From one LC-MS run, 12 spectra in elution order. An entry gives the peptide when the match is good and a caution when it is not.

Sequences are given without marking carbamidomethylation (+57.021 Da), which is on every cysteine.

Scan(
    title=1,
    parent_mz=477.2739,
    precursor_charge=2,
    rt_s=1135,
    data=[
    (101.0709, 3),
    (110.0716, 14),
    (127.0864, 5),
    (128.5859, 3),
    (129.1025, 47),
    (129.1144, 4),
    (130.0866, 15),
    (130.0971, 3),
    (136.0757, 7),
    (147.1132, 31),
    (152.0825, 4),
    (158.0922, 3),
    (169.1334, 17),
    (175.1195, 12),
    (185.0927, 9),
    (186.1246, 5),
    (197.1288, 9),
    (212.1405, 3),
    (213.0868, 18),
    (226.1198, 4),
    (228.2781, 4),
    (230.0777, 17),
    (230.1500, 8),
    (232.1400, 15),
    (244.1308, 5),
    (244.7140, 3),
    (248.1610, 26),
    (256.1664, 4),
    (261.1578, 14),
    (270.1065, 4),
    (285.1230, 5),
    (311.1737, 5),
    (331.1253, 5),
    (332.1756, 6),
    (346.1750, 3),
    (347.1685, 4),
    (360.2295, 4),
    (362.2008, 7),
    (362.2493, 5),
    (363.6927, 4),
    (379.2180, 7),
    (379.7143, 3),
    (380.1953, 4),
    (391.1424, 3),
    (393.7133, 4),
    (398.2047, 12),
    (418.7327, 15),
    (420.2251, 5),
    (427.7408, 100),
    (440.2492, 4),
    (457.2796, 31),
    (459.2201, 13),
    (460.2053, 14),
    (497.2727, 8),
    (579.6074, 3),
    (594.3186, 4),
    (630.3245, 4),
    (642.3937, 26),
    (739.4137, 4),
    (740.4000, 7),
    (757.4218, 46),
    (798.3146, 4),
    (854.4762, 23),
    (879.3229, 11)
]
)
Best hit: VPDGKPVNK
Confidence: almost certain
Modified residues: none
Elemental formula: C42H72N12O13
Precursor neutral mass: 952.533 Da
Explained peaks:
129.1025  y1-H2O
130.0866  y1-NH3
147.1132  y1
169.1334  a2
185.0927  int PD-CO
186.1246  int GK
197.1288  b2
213.0868  int PD
244.1308  y2-NH3
261.1578  y2
270.1065  int PDG
311.1737  int PVN
360.2295  y3
379.2180  y7 2+
398.2047  int PDGK
418.7327  y8-H2O 2+
427.7408  y8 2+
440.2492  y4-NH3
457.2796  y4
497.2727  b5
642.3937  y6
739.4137  y7-H2O
740.4000  y7-NH3
757.4218  y7
854.4762  y8

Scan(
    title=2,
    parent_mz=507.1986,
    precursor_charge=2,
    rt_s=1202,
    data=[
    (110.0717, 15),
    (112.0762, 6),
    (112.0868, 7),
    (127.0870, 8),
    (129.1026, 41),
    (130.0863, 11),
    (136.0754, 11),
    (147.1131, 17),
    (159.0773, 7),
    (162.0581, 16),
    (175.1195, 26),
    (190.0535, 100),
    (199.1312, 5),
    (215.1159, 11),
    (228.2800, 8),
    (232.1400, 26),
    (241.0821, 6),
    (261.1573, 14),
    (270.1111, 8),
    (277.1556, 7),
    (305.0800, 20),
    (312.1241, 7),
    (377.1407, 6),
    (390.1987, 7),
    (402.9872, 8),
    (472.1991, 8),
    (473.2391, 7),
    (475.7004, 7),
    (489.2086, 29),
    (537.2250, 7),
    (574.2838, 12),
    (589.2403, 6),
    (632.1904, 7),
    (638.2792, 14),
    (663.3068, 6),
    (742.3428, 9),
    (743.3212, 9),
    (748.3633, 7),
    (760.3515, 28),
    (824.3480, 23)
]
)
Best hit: [Acetyl]-M[Oxidation]DATM[Oxidation]ENK
Confidence: almost certain
Modified residues: acetylation on the N-terminus, oxidation on M1 and oxidation on M5
Elemental formula: C38H64N10O18S2
Precursor neutral mass: 1012.383 Da
Explained peaks:
129.1026  y1-H2O
130.0863  y1-NH3
147.1131  y1
162.0581  a1
190.0535  b1
241.0821  b2-CH4SO
261.1573  y2
305.0800  b2
390.1987  y3
473.2391  y4-CH4SO
574.2838  y5-CH4SO
638.2792  y5
760.3515  y7-CH4SO
824.3480  y7

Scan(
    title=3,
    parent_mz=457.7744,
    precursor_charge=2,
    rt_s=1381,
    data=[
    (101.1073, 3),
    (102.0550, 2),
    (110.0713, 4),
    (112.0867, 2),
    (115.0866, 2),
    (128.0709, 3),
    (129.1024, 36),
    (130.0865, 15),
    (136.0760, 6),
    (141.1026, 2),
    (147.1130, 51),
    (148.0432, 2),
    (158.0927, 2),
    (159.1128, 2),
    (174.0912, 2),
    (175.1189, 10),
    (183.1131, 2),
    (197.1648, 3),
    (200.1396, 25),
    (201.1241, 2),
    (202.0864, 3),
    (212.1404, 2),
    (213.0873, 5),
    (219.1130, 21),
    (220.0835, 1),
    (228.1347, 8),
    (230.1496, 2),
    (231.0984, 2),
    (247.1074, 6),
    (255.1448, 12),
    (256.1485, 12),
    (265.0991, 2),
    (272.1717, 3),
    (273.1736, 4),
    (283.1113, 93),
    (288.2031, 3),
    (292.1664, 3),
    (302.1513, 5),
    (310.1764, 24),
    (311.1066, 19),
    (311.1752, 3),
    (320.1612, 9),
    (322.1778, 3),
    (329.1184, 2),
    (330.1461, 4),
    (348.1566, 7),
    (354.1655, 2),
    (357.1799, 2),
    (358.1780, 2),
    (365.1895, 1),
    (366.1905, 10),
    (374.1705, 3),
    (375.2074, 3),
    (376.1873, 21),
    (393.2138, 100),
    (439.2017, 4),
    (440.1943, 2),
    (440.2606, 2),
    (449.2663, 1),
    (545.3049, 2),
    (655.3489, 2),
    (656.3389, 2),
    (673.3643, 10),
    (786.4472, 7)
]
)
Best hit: not identified
Precursor neutral mass: 913.534 Da

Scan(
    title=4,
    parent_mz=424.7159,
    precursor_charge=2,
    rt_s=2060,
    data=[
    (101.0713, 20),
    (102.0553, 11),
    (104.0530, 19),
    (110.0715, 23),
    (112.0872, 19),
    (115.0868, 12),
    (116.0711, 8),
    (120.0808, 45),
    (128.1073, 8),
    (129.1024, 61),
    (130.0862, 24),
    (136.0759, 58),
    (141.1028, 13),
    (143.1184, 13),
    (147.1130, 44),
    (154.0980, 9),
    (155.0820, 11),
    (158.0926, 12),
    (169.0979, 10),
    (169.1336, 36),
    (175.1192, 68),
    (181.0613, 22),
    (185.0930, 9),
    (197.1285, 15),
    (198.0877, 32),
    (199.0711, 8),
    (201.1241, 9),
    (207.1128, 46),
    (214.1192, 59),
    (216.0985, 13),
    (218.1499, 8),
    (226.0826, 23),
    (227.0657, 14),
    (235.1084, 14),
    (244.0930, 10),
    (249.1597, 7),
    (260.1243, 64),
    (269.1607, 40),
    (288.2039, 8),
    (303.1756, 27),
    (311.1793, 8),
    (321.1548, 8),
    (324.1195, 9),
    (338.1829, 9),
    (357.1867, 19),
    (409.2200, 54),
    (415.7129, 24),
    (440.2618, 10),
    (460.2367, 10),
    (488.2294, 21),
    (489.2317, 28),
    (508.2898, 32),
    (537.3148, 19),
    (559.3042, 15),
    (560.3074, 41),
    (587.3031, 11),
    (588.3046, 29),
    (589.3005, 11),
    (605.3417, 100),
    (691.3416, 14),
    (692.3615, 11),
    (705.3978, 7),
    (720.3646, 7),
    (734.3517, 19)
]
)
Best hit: QDPVAYR
Confidence: almost certain
Modified residues: none
Elemental formula: C37H57N11O12
Precursor neutral mass: 847.417 Da
Explained peaks:
101.0713  a1
112.0872  imm. R-NH3
136.0759  imm. Y
158.0926  y1-NH3
175.1192  y1
216.0985  a2
226.0826  b2-H2O
227.0657  b2-NH3
244.0930  b2
303.1756  y5 2+
321.1548  y2-NH3
324.1195  b3-NH3
338.1829  y2
409.2200  y3
415.7129  p-H2O 2+
508.2898  y4
605.3417  y5
720.3646  y6

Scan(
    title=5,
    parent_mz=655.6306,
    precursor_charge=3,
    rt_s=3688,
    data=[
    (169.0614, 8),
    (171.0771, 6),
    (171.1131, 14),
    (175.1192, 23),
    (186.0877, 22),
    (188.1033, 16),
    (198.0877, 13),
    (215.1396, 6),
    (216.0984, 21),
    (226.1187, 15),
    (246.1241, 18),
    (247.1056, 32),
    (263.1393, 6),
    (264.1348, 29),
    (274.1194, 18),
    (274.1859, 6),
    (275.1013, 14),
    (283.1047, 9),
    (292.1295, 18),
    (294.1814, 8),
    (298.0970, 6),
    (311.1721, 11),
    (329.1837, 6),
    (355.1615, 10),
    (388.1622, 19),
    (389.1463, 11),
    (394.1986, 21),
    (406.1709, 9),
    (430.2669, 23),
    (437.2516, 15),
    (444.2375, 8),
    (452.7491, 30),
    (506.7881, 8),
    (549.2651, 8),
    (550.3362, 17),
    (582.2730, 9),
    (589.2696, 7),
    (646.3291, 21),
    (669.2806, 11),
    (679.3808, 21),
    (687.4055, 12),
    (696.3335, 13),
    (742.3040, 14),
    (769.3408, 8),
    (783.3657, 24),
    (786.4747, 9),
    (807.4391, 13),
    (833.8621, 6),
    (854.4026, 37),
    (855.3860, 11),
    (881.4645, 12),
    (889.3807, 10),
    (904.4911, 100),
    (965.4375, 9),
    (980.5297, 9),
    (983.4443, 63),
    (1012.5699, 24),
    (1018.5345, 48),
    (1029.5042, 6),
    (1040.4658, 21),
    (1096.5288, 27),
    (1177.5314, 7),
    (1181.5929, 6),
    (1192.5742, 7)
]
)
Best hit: GLQETVCHGQLCCQFK
Confidence: almost certain
Modified residues: only the fixed ones
Elemental formula: C81H129N25O26S3
Precursor neutral mass: 1963.870 Da
Explained peaks:
171.1131  b2
294.1814  y2
582.2730  y4
589.2696  y9 2+
669.2806  y10 2+
742.3040  y5
769.3408  y12 2+
833.8621  y13 2+
855.3860  y6
889.3807  y14-NH3 2+
983.4443  y7
1040.4658  y8
1177.5314  y9
Probable second peptide in the scan: QYNPQEIYVR/2 at m/z 655.33, with y1 175.1192, y2 274.1859, b2 292.1295, b3 406.1709, y3 437.2516, y4 550.3362, y5 679.3808, y6 807.4391, y7 904.4911, y8 1018.5345, y9 1181.5929

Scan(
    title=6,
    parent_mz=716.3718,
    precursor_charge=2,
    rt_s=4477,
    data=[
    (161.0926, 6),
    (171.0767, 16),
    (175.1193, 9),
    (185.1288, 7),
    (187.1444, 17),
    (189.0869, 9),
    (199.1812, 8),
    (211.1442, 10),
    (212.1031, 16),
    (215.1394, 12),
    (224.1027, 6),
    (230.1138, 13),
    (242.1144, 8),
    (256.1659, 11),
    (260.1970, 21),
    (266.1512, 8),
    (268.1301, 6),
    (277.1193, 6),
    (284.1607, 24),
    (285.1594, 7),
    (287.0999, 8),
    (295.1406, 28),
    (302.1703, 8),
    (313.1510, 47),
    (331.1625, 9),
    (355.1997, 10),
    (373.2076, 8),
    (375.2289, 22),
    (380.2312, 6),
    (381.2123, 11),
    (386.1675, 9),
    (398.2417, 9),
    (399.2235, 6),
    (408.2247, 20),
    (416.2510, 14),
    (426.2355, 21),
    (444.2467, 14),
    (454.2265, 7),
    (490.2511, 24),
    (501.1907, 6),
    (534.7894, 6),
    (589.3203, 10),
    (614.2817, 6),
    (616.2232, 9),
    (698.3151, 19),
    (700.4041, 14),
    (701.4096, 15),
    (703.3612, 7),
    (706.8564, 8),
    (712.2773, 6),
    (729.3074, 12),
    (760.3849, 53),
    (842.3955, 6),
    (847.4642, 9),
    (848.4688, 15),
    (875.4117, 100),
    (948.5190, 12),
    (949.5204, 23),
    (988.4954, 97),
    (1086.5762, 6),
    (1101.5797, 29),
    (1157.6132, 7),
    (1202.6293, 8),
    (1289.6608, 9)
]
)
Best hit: AASTLIDGNVDDLK
Confidence: almost certain
Modified residues: none
Elemental formula: C60H102N16O24
Precursor neutral mass: 1430.729 Da
Explained peaks:
161.0926  int ST-CO
171.0767  int ST-H2O
187.1444  int TL-CO
189.0869  int ST
212.1031  b3-H2O
215.1394  int TL
230.1138  b3
260.1970  y2
284.1607  int STL-H2O
287.0999  int DGN
302.1703  int STL
313.1510  b4-H2O
331.1625  b4
373.2076  int ASTL
375.2289  y3
386.1675  int DGNV
399.2235  int LIDG
416.2510  a5
426.2355  b5-H2O
444.2467  b5
490.2511  y4
589.3203  y5
703.3612  y6
760.3849  y7
875.4117  y8
988.4954  y9
1101.5797  y10
1202.6293  y11
1289.6608  y12

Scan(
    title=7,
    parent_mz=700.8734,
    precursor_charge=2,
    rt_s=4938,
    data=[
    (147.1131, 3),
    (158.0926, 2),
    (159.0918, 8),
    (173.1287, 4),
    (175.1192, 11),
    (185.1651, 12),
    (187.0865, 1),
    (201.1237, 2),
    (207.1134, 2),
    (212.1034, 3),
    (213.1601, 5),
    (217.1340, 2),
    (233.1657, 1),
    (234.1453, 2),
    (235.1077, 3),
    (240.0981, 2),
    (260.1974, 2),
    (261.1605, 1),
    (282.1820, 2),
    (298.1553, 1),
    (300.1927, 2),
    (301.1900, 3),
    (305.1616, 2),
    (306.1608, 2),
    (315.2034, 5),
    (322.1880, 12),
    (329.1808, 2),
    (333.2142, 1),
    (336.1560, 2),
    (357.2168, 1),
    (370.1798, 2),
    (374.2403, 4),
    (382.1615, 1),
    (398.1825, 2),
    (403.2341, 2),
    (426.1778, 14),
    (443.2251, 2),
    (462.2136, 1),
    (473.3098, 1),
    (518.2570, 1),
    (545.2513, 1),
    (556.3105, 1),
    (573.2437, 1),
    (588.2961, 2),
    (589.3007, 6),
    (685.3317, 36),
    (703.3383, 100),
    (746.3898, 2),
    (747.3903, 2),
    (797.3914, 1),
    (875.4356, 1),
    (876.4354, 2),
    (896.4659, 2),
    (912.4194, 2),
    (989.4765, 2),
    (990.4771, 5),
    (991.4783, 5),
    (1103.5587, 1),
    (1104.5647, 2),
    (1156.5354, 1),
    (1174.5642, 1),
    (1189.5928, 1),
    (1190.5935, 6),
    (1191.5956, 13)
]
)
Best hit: LVSLNENLDIDR
Confidence: highly likely
Modified residues: none
Elemental formula: C59H101N17O22
Precursor neutral mass: 1399.732 Da
Explained peaks:
158.0926  y1-NH3
175.1192  y1
185.1651  a2
213.1601  b2
282.1820  b3-H2O
300.1927  b3
403.2341  y3
518.2570  y4

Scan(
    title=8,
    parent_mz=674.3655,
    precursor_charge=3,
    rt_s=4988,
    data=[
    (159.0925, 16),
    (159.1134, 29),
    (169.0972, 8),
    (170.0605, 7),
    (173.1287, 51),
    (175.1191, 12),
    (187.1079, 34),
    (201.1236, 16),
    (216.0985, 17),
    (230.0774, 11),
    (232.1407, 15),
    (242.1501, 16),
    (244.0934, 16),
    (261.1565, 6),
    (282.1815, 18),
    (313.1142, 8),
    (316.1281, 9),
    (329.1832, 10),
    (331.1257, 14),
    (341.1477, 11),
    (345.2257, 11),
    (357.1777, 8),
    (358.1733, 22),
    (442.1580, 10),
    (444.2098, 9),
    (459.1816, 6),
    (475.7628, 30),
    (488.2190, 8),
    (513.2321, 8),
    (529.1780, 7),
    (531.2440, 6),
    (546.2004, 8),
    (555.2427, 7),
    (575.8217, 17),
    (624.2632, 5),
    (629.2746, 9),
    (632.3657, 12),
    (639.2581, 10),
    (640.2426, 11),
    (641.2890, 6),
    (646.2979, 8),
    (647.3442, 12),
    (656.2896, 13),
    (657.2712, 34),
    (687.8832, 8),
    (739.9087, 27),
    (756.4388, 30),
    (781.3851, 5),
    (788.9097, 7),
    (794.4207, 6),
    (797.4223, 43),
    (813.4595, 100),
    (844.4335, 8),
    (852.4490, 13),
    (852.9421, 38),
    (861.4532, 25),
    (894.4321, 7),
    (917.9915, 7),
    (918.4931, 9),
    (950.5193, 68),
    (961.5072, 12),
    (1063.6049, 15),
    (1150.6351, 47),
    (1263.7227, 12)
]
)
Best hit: VSIQDSQISLHGPNSIIGR
Confidence: almost certain
Modified residues: none
Elemental formula: C86H145N27O29
Precursor neutral mass: 2020.075 Da
Explained peaks:
159.1134  a2
169.0972  b2-H2O
173.1287  int SI-CO
175.1191  y1
187.1079  b2
201.1236  int SI
216.0985  int SQ
232.1407  y2
242.1501  int IQ
244.0934  int QD
282.1815  b3-H2O
313.1142  int QDS-H2O
329.1832  int SIQ
331.1257  int QDS
345.2257  y3
357.1777  int IQD
444.2098  int SIQD
459.1816  int QDSQ
475.7628  y9 2+
575.8217  y11 2+
632.3657  y12 2+
687.8832  y13-NH3 2+
739.9087  y14 2+
756.4388  y7
788.9097  y15-NH3 2+
797.4223  y15 2+
813.4595  y8
852.4490  y16-H2O 2+
852.9421  y16-NH3 2+
861.4532  y16 2+
917.9915  y17 2+
918.4931  y17 2+ iso1
950.5193  y9
961.5072  y18 2+
1063.6049  y10
1150.6351  y11
1263.7227  y12

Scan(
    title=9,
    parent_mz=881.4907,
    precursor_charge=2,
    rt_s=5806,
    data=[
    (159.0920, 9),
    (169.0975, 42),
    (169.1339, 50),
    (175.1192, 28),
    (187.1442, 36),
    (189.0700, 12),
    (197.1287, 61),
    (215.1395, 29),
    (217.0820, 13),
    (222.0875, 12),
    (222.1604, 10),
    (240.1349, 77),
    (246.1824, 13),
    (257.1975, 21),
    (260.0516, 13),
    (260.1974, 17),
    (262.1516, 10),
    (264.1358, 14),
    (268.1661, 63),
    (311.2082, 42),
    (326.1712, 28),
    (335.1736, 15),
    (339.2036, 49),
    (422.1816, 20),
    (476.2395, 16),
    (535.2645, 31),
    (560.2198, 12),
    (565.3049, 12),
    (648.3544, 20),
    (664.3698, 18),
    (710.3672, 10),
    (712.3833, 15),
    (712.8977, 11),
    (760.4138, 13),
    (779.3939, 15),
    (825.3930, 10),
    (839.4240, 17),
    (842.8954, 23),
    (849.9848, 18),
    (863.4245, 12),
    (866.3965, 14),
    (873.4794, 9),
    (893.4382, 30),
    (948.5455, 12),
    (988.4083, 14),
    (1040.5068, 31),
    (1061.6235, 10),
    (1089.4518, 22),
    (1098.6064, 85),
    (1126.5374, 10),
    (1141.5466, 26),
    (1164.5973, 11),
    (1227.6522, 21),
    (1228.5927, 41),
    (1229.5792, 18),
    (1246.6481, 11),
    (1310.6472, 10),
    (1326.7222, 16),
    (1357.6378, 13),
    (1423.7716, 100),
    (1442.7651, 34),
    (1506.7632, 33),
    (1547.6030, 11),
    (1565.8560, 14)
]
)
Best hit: VPAAPVEPQIEELELK
Confidence: highly likely
Modified residues: none
Elemental formula: C80H132N18O26
Precursor neutral mass: 1760.967 Da
Explained peaks:
169.1339  a2
197.1287  b2
240.1349  int PAA
260.1974  y2
268.1661  b3
311.2082  a4
326.1712  int PVE
339.2036  b4
664.3698  b7
712.3833  y12 2+
760.4138  y6
1098.6064  y9
1227.6522  y10
1326.7222  y11
1423.7716  y12
1565.8560  y14

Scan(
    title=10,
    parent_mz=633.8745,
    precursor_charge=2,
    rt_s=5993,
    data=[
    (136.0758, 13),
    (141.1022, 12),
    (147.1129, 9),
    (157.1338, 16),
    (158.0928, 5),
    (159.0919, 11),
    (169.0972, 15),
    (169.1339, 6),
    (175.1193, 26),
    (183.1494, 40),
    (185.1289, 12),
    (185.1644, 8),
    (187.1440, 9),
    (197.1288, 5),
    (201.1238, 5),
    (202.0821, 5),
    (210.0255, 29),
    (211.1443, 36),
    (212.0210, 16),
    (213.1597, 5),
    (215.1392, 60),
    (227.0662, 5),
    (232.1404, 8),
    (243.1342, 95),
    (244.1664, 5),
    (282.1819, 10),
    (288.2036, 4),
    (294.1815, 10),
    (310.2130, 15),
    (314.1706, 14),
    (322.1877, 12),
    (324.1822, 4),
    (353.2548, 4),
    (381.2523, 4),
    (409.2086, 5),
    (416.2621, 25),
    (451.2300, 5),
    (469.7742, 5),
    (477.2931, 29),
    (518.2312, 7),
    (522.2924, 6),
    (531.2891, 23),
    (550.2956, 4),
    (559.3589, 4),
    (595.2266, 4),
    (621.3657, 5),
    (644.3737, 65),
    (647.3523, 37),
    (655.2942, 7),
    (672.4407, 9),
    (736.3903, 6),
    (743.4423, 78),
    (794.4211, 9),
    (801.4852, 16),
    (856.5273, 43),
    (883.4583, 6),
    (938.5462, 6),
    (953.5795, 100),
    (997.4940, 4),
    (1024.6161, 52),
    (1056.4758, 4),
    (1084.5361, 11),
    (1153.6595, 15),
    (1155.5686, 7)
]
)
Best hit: IEAPLVLDQLR
Confidence: almost certain
Modified residues: none
Elemental formula: C57H99N15O17
Precursor neutral mass: 1265.734 Da
Explained peaks:
141.1022  int AP-CO
158.0928  y1-NH3
169.0972  int AP
175.1193  y1
183.1494  int PL-CO
185.1644  int LV-CO
211.1443  int PL
213.1597  int LV
215.1392  a2
243.1342  b2
282.1819  int APL
288.2036  y2
310.2130  int PLV
314.1706  b3
381.2523  int APLV
416.2621  y3
477.2931  y8 2+
531.2891  y4
644.3737  y5
743.4423  y6
856.5273  y7
953.5795  y8
1024.6161  y9
1153.6595  y10
Probable second peptide in the scan: IASNFDVLDFK/2 at m/z 634.83, with y1 147.1129, b2 185.1289, y2 294.1815, y3 409.2086, y4 522.2924, y5 621.3657, y6 736.3903, y7 883.4583, y8 997.4940, y9 1084.5361, y10 1155.5686

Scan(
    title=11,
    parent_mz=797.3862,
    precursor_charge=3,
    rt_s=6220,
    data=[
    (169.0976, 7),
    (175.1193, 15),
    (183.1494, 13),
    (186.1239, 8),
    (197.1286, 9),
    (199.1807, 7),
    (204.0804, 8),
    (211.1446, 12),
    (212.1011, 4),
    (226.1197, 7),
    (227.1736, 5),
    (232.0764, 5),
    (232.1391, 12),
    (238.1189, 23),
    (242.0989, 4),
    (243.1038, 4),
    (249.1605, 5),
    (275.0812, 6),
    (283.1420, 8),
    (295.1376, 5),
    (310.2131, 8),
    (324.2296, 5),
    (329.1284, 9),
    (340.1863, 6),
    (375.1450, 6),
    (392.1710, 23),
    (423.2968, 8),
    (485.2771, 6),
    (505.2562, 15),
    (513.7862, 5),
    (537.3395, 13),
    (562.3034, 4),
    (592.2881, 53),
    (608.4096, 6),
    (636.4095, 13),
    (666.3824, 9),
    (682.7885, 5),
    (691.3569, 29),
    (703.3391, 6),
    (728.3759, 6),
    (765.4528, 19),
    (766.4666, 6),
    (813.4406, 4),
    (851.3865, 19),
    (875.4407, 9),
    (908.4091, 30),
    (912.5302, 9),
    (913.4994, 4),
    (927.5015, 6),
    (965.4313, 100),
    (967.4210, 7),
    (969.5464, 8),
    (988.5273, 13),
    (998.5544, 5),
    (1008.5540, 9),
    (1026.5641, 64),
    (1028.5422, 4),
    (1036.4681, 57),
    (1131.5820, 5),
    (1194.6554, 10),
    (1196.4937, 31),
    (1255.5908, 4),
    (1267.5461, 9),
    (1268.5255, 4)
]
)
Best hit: VPIIGGVEFGGPACAGGCVSICGR
Confidence: almost certain
Modified residues: only the fixed ones
Elemental formula: C101H164N30O31S3
Precursor neutral mass: 2389.137 Da
Explained peaks:
169.0976  int PA
175.1193  y1
183.1494  int PI-CO
197.1286  b2
199.1807  int II-CO
204.0804  int AC-CO
211.1446  int PI
212.1011  int GGP
226.1197  int GPA
227.1736  int II
232.0764  int AC
232.1391  y2
275.0812  int GGC
283.1420  int GGPA
310.2131  b3
324.2296  int PII
329.1284  int PAC
375.1450  y3-NH3
392.1710  y3
423.2968  b4
505.2562  y4
537.3395  b6
592.2881  y5
608.4096  a7
636.4095  b7
691.3569  y6
765.4528  b8
851.3865  y7
908.4091  y8
965.4313  y9
969.5464  b10
1008.5540  b11-H2O
1026.5641  b11
1036.4681  y10
1194.6554  b13
1196.4937  y11
1267.5461  y12

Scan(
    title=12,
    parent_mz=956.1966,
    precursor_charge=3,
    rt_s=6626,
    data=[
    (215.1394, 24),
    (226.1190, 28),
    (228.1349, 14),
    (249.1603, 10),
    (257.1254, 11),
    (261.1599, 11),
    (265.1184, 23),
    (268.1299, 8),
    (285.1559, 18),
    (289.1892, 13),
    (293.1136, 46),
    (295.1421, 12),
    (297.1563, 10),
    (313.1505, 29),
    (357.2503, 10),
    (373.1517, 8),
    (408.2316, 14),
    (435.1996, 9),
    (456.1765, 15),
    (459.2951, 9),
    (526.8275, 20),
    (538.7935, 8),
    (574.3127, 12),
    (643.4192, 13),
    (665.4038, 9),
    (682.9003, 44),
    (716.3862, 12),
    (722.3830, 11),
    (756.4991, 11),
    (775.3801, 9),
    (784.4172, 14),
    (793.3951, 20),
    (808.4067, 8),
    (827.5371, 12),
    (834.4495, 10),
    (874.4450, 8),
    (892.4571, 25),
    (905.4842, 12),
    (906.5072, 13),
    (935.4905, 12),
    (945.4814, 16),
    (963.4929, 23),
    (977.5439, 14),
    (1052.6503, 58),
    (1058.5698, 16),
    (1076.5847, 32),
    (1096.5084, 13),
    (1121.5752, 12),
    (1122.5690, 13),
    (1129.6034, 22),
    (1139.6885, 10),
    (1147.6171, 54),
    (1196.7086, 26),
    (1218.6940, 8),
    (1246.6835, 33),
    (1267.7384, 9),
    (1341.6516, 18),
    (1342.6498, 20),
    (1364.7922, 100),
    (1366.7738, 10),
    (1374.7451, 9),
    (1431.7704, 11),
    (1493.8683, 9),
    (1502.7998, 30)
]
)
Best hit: EIGGDLAHVALAVQGAPAGSPQALALAVAAK
Confidence: almost certain
Modified residues: none
Elemental formula: C127H212N36O39
Precursor neutral mass: 2865.568 Da
Explained peaks:
215.1394  a2
226.1190  int PQ
228.1349  int VQ
257.1254  int QGA
285.1559  int VQG
289.1892  y3
295.1421  int SPQ-H2O
297.1563  int PQA
313.1505  int SPQ
459.2951  y5
526.8275  y11 2+
538.7935  b11 2+
574.3127  b12 2+
643.4192  y7
682.9003  y15 2+
716.3862  b15 2+
756.4991  y8
775.3801  b8-H2O
793.3951  b8
827.5371  y9
874.4450  b9-H2O
892.4571  b9
945.4814  b10-H2O
963.4929  b10
1052.6503  y11
1058.5698  b11-H2O
1076.5847  b11
1129.6034  b12-H2O
1139.6885  y12
1147.6171  b12
1196.7086  y13
1218.6940  a13
1246.6835  b13
1267.7384  y14
1364.7922  y15
1374.7451  b14
1431.7704  b15
1502.7998  b16

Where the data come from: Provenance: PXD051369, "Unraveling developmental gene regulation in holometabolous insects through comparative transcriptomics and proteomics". The sample was sourced from Bombyx mori. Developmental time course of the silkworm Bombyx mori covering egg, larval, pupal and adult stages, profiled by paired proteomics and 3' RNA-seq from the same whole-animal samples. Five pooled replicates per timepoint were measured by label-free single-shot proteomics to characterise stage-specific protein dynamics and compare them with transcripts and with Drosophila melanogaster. Experimental condition: material: whole animal; time: egg, freshly laid (white); stage: egg. The proteins were cleaved with trypsin. For these measurements the instrument was Orbitrap Exploris 480 and fragmentation was done by HCD.